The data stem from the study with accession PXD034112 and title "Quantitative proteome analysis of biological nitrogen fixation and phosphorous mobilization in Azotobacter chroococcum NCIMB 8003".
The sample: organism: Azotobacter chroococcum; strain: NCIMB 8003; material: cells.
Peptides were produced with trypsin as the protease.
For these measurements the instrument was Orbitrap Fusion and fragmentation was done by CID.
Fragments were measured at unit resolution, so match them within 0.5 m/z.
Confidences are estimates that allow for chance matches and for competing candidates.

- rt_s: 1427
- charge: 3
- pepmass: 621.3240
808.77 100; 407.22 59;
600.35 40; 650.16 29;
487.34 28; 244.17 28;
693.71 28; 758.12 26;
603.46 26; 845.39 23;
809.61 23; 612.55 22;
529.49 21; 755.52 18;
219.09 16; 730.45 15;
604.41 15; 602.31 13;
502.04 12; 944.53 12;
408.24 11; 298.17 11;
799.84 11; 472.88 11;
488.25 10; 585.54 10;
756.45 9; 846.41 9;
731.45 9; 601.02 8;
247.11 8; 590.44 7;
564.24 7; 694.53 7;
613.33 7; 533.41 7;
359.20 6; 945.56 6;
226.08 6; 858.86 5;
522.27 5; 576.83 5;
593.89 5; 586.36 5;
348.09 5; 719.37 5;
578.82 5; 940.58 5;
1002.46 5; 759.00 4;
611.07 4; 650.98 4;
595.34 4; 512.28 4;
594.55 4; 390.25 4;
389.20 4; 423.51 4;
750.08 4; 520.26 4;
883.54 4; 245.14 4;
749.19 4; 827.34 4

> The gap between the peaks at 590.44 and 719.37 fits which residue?
Delta = 128.93; match: glutamate (E) (residue mass 129.04).

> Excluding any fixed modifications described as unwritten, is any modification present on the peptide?
Yes - oxidation on M1.

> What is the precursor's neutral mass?
It is 1860.950 Da, since (m/z − 1.00728) × 3 gives that value.

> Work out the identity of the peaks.
390.25	y3
590.44	y5
719.37	y6
1002.46	y9
502.04	y9++
650.16	y12++
693.71	y13++
758.12	y14++
808.77	y15++
247.11	b2
348.09	b3
564.24	b5
219.09	a2

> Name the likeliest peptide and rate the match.
* M[Oxidation]VTESPAKPSVEEASRK: 0.99

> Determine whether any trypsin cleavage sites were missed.
1 found, after R16.

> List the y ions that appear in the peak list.
y3, y5, y6, y9, y12, y13, y14 and y15.

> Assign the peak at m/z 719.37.
m/z 719.37 corresponds to y6, i.e. the last 6 residues (EEASRK), charge 1+.

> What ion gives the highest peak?
mz=808.77; ion=y15++; description=the last 15 residues (TESPAKPSVEEASRK), charge 2+